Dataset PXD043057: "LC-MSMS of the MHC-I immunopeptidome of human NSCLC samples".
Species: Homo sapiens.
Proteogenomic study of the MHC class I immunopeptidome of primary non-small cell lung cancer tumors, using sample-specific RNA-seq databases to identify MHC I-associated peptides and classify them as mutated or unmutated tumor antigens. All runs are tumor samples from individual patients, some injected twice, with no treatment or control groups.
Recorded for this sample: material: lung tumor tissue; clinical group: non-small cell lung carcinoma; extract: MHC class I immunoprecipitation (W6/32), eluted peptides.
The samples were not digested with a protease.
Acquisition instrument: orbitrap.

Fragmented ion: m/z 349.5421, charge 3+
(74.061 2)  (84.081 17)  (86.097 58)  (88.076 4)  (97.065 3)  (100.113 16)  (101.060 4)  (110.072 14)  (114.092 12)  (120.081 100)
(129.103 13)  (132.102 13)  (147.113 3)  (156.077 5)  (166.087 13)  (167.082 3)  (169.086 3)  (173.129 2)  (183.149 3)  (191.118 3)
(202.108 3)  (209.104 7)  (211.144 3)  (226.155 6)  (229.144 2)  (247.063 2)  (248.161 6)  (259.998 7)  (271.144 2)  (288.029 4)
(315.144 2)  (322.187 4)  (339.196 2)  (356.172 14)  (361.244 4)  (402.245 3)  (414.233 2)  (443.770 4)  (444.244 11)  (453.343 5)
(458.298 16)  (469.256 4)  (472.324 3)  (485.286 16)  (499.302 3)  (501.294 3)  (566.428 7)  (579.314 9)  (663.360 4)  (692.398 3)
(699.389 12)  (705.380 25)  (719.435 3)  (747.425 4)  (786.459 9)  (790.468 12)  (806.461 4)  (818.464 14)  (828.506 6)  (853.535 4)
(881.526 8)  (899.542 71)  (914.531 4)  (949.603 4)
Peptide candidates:
  FAREALRAL (prob. 60%)
Annotated peaks: 132.102 -> y1+ | 472.324 -> y4+ | 828.506 -> y7+ | 899.542 -> y8+ | 114.092 -> y1-H2O+ | 881.526 -> y8-H2O+ | 414.233 -> b7-NH3++ | 191.118 -> a2+ | 86.097 -> imm(L/I) | 120.081 -> imm(F)